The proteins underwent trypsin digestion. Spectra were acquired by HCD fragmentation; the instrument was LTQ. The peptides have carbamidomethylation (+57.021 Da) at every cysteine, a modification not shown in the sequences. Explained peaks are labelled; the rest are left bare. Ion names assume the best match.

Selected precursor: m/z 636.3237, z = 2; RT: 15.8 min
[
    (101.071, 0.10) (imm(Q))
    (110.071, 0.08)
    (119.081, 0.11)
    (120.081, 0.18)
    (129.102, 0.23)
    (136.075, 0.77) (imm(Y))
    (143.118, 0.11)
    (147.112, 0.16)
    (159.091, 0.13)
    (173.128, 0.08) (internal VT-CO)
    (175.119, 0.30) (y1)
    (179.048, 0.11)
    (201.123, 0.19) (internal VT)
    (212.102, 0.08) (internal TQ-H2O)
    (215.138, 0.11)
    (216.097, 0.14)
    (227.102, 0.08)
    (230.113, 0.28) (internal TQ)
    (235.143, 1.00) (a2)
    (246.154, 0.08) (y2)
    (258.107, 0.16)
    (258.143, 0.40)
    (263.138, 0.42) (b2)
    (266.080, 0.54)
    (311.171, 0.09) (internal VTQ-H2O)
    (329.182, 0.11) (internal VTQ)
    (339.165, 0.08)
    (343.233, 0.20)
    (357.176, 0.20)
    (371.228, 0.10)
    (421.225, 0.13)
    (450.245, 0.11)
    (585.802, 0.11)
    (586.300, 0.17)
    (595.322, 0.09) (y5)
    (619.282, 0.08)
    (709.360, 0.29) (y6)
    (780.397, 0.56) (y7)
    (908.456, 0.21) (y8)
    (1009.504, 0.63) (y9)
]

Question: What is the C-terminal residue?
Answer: Arginine (R)

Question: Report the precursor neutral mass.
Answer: 1270.633 Da, found by subtracting 1.00728 from the m/z and multiplying the difference by 2.

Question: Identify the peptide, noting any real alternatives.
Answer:
#1 YVTQANSYVAR (almost certain)

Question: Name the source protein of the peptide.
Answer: AP-4 complex subunit mu (AP4M, Q9SB50), residues 440 to 450.

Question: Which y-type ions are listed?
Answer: y1, y2, y5, y6, y7, y8 and y9.

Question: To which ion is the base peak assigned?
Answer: The signal at m/z 235.143 corresponds to a2, namely the first 2 residues (YV), charge 1+, minus CO.

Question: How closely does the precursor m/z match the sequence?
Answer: The theoretical m/z is 636.3226, which gives an error of +1.8 ppm.